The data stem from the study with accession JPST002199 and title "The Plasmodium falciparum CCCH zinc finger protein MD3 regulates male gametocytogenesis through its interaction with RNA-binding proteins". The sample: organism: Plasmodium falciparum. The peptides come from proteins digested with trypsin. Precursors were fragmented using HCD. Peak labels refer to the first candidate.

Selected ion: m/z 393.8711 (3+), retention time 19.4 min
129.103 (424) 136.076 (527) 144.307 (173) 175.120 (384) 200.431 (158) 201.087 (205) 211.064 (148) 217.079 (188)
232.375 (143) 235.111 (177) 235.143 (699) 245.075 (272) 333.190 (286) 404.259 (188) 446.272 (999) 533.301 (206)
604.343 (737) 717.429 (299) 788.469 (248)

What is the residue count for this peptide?
Length: 10 residues.

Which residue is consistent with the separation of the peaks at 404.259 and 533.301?
The two peaks differ by 129.042; this matches glutamate (E), residue mass 129.043.

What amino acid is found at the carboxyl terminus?
Arginine, R.

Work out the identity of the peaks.
y1 at 175.12, a2 at 235.11, y3 at 404.26, y4 at 533.30, y5 at 604.34, y6 at 717.43, y7 at 788.47

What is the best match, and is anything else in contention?
FDEAIAETKR
Certainty: 0.99
Other contenders: none in contention

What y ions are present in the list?
y1, y3, y4, y5, y6 and y7.